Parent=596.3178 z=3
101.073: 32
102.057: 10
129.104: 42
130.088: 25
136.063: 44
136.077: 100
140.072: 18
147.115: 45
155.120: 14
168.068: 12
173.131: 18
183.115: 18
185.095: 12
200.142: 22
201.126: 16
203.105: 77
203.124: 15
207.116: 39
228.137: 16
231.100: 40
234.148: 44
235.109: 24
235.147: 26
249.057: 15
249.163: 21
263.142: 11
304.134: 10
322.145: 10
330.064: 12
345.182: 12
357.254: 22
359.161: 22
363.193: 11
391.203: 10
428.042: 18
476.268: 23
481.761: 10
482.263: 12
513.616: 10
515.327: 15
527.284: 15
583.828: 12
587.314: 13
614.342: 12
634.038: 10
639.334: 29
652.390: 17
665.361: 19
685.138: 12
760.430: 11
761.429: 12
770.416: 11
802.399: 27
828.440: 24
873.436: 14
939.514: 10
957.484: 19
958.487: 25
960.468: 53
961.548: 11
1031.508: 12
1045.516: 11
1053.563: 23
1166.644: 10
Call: TEQVYINTWHGTPLK
Estimated confidence: near certain, 99%
Could also be: nothing close
Elemental formula: C82H123N21O24; Calculated monoisotopic mass: 1785.9050 Da; Precursor mass error: +14.9 ppm; Bonds covered: 10 of 14; Protein: Glycosyl transferase family 1 domain-containing protein (CNY62_04685, A0A1D2LXV5); Precursor neutral mass: 1785.932 Da; Order taken from the database: T1-E2, T8-W9, G11-T12, P13-L14
Ions assigned: 147.115 (y1+ +K), 357.254 (y3+ +PL), 515.327 (y5+ +GT), 652.390 (y6+ +H), 939.514 (y8+ +TW), 1053.563 (y9+ +N), 527.284 (y9++), 1166.644 (y10+ +I), 583.828 (y10++), 665.361 (y11++ +Y), 231.100 (b2+ +TE), 359.161 (b3+ +Q), 129.104 (y1-H2O+), 130.088 (y1-NH3+), 249.163 (y5-H2O++), 770.416 (y13-NH3++), 203.105 (a2+), 391.203 (QVY internal), 101.073 (Q immonium), 102.057 (E immonium), 136.077 (Y immonium)

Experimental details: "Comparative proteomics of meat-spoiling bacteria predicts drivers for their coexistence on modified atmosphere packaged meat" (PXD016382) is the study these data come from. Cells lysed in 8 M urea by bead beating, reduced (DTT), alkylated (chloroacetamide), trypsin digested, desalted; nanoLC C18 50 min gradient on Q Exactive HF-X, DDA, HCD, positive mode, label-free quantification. Conditions of this sample: material: bacterial cells; medium: meat simulation medium; time: exponential growth phase. enzyme=trypsin. These are HCD spectra acquired on Q Exactive HF-X.